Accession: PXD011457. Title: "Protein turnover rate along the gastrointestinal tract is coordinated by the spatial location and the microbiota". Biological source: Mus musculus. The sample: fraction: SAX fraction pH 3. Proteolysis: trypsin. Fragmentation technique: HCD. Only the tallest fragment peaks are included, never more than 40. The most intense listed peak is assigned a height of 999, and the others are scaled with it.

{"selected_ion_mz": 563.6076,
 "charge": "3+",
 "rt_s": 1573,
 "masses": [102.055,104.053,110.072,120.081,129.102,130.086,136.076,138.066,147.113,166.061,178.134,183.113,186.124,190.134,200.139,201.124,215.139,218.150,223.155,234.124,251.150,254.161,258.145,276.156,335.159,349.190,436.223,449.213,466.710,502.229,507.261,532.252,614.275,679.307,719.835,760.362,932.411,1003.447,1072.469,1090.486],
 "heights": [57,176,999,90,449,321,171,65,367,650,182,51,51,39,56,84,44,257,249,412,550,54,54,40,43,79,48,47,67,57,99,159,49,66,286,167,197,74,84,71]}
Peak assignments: y1 at 147.113, y2 at 218.150, y3 at 349.190, y4 at 436.223, y5 at 507.261, y7 at 679.307, y13 2+ at 719.835, b2 at 251.150, y1-H2O at 129.102, y1-NH3 at 130.086, y2-H2O at 200.139, y2-NH3 at 201.124, a2 at 223.155, int. PR at 254.161, int. PRYD at 532.252, int. PRYDLD at 760.362, immonium M at 104.053, immonium H at 110.072, immonium Y at 136.076
Best match: IHPRYDLDGDASMAK (confidence 99%)
Chemical formula: C72H113N21O24S | Cleavages seen: 7 of 14 | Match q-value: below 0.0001 | From protein: Serine/threonine-protein kinase TBK1 (Tbk1, Q9WUN2) | Protein positions: 402-416 | Neutral mass: 1687.801 Da